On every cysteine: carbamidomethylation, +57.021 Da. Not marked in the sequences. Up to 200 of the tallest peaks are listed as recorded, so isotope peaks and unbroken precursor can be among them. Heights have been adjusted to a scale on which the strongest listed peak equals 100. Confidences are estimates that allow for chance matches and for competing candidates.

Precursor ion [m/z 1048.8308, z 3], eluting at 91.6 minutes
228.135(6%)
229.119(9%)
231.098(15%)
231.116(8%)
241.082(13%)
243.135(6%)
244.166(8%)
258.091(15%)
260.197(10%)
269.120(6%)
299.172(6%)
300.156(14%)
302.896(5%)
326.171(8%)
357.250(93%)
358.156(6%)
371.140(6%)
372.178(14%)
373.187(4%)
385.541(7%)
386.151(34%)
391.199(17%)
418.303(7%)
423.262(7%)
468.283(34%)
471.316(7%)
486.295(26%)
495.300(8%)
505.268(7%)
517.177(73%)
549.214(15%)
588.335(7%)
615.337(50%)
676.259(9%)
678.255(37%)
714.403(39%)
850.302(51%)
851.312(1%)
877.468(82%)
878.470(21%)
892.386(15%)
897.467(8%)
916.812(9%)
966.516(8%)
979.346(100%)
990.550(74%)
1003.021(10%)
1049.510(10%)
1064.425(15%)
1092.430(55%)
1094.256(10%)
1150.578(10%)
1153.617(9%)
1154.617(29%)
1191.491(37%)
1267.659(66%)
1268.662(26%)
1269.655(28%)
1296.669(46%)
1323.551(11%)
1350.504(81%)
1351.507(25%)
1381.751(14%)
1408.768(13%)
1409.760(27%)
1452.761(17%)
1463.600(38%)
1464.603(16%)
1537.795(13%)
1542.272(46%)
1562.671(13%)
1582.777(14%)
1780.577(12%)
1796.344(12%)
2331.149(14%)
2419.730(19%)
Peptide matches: {"EEIPCQYEGDEIVMALNYLYVEEPLK": "99%"}
Formula: C141H214N30O47S2; Monoisotopic mass: 3143.4719 Da; From protein: Beta sliding clamp (dnaN, A0A0B7GV75); Location: 304-329; Order taken from the database: E1-I3, P4-I12, M14-L16, L25-K26
Annotation: 357.250 -> y3, 877.468 -> y7, 990.550 -> y8, 1267.659 -> y10, 615.337 -> y5, 714.403 -> y6, 1463.600 -> b12, 678.255 -> int. PCQYE, 386.151 -> int. PCQ, 468.283 -> y4-H2O, 1269.655 -> y10 M+2, 486.295 -> y4, 1268.662 -> y10 M+1, 878.470 -> y7 M+1, 391.199 -> int. LNY, 1464.603 -> b12 M+1, 231.098 -> a2, 549.214 -> int. PCQY, 372.178 -> b3, 241.082 -> b2-H2O, 1562.671 -> b13, 260.197 -> y2, 1153.617 -> y9, 505.268 -> int. LYVE, 299.172 -> int. ALN
Likely co-fragmented peptide: ADLEMQIESLTEELAYLK [z=2] - 300.156 -> b3, 423.262 -> y3, 966.516 -> y8, 1408.768 -> y12

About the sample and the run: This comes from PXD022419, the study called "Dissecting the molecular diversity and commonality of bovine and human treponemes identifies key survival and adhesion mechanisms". Sample conditions: organism: Treponema phagedenis; material: cell pellet. Proteolytic enzyme: trypsin. Tandem mass spectra were obtained on Q Exactive.